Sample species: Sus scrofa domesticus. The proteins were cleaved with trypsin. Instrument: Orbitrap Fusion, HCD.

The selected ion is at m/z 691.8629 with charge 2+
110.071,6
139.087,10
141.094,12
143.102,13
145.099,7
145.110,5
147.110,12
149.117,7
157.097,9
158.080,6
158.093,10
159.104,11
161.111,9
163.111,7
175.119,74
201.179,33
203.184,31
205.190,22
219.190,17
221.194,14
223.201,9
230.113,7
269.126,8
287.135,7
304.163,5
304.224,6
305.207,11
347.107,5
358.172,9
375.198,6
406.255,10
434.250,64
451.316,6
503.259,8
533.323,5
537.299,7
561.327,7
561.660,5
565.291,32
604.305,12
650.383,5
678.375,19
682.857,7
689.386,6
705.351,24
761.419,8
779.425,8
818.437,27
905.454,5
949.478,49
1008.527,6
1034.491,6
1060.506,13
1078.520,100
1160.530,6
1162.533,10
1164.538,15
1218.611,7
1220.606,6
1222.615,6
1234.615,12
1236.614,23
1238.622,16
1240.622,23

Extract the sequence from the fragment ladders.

Precursor m/z = 691.8629, charge = 2+, neutral mass = 1381.711 Da.

Reading the y ions from the C-terminus, with water plus a proton (19.018) as the start:
y1 175.119: +156.101 = R
y2 304.163: +129.044 = E
y3 375.198: +71.035 = A
y4 503.259: +128.061 = Q
y5 604.305: +101.046 = T
y6 705.351: +101.046 = T
y7 818.437: +113.086 = L/I
y8 949.478: +131.041 = M
Beyond the last y ion, up to the whole peptide (MH+): 433.24 = E with the terminal +304.21

With a proton (1.007) as the starting point, the b ladder from the N-terminus reads:
b1 434.250: +433.243 = E with the terminal +304.21
b2 565.291: +131.041 = M
b3 678.375: +113.084 = L/I
b4 779.425: +101.050 = T
b6 1008.527: +229.102 = a gap consistent with Q + T
Gap from the last b ion to MH+ - H2O: 356.18 = residues left unassigned

Peptide matched to the spectrum: [+304.2054]-EMLTTQAER, computed mass 1381.718 Da. The ladders do not distinguish L from I.

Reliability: confident, 99%
Identified fragments: 158.093 y1-NH3, 175.119 y1, 230.113 int. TQ, 287.135 y2-NH3, 304.163 y2, 358.172 y3-NH3, 375.198 y3, 406.255 a1, 434.250 b1, 503.259 y4, 537.299 a2, 565.291 b2, 604.305 y5, 650.383 a3, 678.375 b3, 682.857 precursor-H2O++, 705.351 y6, 761.419 b4-H2O, 779.425 b4, 818.437 y7, 949.478 y8, 1008.527 b6